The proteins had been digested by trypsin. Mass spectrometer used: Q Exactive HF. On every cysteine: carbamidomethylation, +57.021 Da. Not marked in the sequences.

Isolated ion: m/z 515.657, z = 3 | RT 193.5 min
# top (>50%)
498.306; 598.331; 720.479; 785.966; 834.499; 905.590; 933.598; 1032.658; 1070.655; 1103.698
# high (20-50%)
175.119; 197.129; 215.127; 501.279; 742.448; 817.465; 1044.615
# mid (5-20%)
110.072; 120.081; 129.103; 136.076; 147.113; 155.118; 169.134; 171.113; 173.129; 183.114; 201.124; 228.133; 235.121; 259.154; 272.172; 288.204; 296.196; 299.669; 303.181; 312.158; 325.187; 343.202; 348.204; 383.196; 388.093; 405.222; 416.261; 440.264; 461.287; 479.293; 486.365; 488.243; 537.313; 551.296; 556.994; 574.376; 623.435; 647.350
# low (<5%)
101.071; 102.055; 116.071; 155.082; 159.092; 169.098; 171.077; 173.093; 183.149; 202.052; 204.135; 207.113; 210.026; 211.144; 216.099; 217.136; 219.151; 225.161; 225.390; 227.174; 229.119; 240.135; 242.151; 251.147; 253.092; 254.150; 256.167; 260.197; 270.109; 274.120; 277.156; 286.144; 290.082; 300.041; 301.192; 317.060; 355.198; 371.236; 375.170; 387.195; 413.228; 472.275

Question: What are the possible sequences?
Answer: IGASLAALQPHLLLK, 99%

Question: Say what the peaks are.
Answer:
- 101.071: immonium Q
- 110.072: immonium H
- 129.103: y1-H2O
- 147.113: y1
- 171.113: b2
- 242.151: b3
- 260.197: y2
- 416.261: y7-NH3^2
- 486.365: y4
- 720.479: y6
- 1032.658: y9
- 1103.698: y10

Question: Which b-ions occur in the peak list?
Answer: b2 and b3.